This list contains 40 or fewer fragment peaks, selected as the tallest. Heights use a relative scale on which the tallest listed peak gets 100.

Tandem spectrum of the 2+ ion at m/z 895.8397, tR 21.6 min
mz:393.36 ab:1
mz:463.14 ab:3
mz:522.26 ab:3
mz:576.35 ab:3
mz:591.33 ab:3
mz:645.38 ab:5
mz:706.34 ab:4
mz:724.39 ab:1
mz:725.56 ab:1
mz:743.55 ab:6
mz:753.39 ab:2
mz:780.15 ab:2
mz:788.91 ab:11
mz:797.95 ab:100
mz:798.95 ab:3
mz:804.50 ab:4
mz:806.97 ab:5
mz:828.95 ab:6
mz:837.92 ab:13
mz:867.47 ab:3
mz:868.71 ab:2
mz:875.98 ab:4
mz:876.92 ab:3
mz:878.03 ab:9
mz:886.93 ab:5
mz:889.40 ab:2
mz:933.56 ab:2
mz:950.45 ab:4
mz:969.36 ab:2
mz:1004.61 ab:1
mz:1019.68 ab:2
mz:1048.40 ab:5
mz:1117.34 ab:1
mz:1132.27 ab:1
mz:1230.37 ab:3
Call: [TMT6plex]-YES[Phospho]DEDS[Phospho]LGSSGR
Match confidence: near certain
Elemental formula: C63[13C]4H106N17[15N]O35P2; Species: Homo sapiens; Measured neutral mass: 1789.665 Da; Order not fixed by the main ion series: Y1-E2, S3-D4, E5-D6, G9-R13
Assignments: 1048.40 b6 | 645.38 y7-H3PO4 | 886.93 precursor-H2O 2+ | 804.50 b4 | 706.34 b4-H3PO4 | 950.45 b6-H3PO4 | 576.35 y6 | 591.33 b3-H3PO4 | 463.14 y5 | 1230.37 b8-H3PO4 | 522.26 b2 | 969.36 y9-H2O | 889.40 y9-H3PO4 | 1117.34 b7-H3PO4

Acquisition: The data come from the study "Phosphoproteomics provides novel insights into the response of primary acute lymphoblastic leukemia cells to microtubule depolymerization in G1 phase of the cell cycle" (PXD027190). Organism: Homo sapiens. Conditions of this sample: strain: ALL-5 primary acute lymphoblastic leukemia cells; material: cells (G1 phase, elutriated); health: acute lymphoblastic leukemia; medium: Iscove's Modified Dulbecco's Medium with supplements; extract: phosphopeptide enriched (TiO2 and Fe-NTA). Digestion was done with trypsin. These spectra were measured on Orbitrap Fusion Lumos. Fragment m/z values are accurate only to about 0.5.